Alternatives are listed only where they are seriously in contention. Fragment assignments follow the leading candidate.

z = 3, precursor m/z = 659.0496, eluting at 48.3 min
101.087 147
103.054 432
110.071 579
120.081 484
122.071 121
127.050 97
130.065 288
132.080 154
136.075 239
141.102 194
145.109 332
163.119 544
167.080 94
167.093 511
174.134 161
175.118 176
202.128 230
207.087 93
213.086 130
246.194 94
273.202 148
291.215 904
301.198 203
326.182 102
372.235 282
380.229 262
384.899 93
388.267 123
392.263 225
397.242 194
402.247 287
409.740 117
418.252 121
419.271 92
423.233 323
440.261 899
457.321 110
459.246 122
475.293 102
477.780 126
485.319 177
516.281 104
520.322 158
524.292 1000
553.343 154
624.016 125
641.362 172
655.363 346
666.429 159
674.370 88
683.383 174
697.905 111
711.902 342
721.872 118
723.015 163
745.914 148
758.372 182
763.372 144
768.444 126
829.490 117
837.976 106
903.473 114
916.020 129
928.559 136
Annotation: 175.118 = y1, 440.261 = y4, 553.343 = y5, 666.429 = y6, 829.490 = y7, 928.559 = y8, 745.914 = y12(2+), 837.976 = y14(2+), 202.128 = b1, 301.198 = b2, 372.235 = b3, 485.319 = b4, 418.252 = b6(2+), 524.292 = b8(2+), 655.363 = b10(2+), 711.902 = b11(2+), 768.444 = b12(2+), 326.182 = y3-17, 423.233 = y4-17, 409.740 = b6-17(2+), 174.134 = a1, 273.202 = a2, 457.321 = a4, 213.086 = int PD, 110.071 = immonium H, 136.075 = immonium Y, 145.109 = intact tag
Sequence: (itraq4)-GVALH(cam)RPDVYLLPPAR
P(correct): 70%

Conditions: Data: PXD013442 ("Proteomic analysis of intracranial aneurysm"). The sample was sourced from Homo sapiens. Conditions of this sample: material: brain vessel tissue; groups in itraq mix: control and three intracranial aneurysm subgroups (pooled). Digest: trypsin. The mass spectrometer used was LTQ Orbitrap, with HCD as the fragmentation method.